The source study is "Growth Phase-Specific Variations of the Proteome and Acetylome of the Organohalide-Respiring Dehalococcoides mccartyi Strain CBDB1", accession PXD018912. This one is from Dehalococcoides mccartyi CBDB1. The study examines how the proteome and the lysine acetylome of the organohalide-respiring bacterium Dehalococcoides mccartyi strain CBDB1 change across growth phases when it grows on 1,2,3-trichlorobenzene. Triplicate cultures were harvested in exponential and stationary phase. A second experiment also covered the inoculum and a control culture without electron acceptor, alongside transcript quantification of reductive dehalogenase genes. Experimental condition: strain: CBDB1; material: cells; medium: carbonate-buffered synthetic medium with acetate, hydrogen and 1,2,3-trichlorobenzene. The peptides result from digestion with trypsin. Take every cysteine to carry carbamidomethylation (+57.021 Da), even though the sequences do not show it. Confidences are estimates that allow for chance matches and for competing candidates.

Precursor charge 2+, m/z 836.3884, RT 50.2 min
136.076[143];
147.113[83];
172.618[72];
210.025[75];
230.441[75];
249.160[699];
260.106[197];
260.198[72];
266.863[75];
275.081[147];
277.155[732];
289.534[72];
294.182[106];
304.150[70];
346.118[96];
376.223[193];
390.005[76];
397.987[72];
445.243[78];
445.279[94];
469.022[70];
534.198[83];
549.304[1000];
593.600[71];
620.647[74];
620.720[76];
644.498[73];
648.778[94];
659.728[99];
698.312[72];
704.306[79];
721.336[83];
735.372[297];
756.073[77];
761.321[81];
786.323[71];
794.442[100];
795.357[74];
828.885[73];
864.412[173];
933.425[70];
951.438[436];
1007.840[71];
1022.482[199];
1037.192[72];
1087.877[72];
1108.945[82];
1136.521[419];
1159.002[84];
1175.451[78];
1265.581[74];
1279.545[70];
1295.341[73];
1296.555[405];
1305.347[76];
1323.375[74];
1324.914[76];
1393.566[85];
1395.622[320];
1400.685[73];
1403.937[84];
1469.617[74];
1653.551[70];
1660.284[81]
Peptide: YIVCNASEGEPGTFK - 99%
Mods: only the fixed ones
Elemental formula: C73H110N18O25S
Monoisotopic mass: 1670.7610 Da
Matched intensity: 65%
Backbone bonds with an ion: 10 of 14
Residues whose order the peaks leave open: Y1-I2, G9-E10, P11-T13
Peaks accounted for:
* 147.113 = y1
* 294.182 = y2
* 549.304 = y5
* 735.372 = y7
* 864.412 = y8
* 951.438 = y9
* 1022.482 = y10
* 1136.521 = y11
* 1296.555 = y12
* 648.778 = y12^2+
* 1395.622 = y13
* 698.312 = y13^2+
* 277.155 = b2
* 376.223 = b3
* 721.336 = b6
* 933.425 = y9-18
* 704.306 = b6-17
* 249.160 = a2
* 260.106 = int. VC
* 275.081 = int. CN
* 346.118 = int. CNA
* 136.076 = Imm-Y